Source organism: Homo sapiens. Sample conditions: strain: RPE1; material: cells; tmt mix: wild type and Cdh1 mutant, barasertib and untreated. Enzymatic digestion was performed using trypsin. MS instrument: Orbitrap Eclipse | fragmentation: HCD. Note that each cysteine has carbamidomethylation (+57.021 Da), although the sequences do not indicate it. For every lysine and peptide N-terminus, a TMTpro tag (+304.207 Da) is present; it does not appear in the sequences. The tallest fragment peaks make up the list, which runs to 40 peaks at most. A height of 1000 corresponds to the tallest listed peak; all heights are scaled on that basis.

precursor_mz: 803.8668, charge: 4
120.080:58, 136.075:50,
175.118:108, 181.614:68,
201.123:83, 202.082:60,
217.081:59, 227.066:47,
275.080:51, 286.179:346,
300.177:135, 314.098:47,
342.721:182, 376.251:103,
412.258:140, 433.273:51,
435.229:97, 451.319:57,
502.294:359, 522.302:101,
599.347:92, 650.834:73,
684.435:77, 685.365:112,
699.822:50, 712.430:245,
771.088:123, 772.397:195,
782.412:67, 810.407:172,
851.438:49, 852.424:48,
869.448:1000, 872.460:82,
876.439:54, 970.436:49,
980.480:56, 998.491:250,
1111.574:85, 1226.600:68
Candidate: AGS(ph)PLCNSNLQDSEEDIEPSYSLFR
How sure: high, 99%
Modified residues: phosphorylation on S3
Molecular formula: C127[13C]7H208N33[15N]2O52PS
Calculated mass: 3211.4341 Da
Mass error: +1.2 ppm
Share of listed intensity explained: 73%
Order not shown by the fragments: S3-L5, N7-E15, S22-F24
Peak labels: 120.080 [imm(F)] | 136.075 [imm(Y)] | 175.118 [y1] | 201.123 [internal SL] | 202.082 [internal NS] | 217.081 [internal SE] | 275.080 [internal CN] | 376.251 [b1] | 433.273 [b2] | 435.229 [y7++] | 502.294 [b3-H3PO4] | 522.302 [y4] | 599.347 [b4-H3PO4] | 685.365 [y5] | 712.430 [b5-H3PO4] | 772.397 [y6] | 782.412 [a5] | 810.407 [b5] | 851.438 [y7-H2O] | 852.424 [y7-NH3] | 869.448 [y7] | 872.460 [b6-H3PO4] | 970.436 [b6] | 980.480 [y8-H2O] | 998.491 [y8] | 1111.574 [y9] | 1226.600 [y10]